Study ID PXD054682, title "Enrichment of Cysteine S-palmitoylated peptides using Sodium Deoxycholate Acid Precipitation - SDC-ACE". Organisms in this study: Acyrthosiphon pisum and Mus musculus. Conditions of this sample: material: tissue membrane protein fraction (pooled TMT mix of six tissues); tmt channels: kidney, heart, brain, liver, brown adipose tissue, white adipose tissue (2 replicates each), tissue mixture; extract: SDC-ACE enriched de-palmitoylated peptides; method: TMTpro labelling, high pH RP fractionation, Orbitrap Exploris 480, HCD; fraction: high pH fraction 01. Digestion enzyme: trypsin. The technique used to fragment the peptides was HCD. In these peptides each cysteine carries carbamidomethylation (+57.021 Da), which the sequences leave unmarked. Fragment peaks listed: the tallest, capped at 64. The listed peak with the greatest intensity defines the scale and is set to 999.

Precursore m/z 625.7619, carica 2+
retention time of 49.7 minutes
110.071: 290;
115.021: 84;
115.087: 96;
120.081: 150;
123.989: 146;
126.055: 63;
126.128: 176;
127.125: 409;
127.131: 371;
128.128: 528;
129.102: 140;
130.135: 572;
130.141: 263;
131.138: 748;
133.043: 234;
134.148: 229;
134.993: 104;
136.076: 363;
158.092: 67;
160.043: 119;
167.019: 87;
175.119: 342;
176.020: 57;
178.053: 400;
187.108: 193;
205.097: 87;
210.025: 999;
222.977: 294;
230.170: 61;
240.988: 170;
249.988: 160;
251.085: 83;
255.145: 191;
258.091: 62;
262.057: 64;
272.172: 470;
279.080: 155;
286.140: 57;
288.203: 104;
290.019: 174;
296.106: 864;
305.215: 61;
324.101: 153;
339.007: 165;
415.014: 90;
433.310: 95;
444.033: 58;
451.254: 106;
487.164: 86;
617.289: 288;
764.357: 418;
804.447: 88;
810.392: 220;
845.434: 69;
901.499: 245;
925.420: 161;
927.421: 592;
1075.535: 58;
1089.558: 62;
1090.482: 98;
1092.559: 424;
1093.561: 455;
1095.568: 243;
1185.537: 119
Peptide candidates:
1. CYYFSEEPR (confidence 99%)
Mods: only the fixed ones
Elemental formula: C56H75N13O18S
Theoretical neutral mass: 1249.5074 Da
Share of listed intensity explained: 30%
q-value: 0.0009
Protein match: C-type lectin domain family 2 member L (Clec2l, P0C7M9)
Protein's organism: Mus musculus
Order not shown by the fragments: S5-E7
Assignments:
296.106	a2+
927.421	y7+
272.172	y2+
764.357	y6+
136.076	imm(Y)
175.119	y1+
617.289	y5+
133.043	a1+
255.145	y2-NH3+
324.101	b2+
120.081	imm(F)
1090.482	y8+
487.164	b3+
158.092	y1-NH3+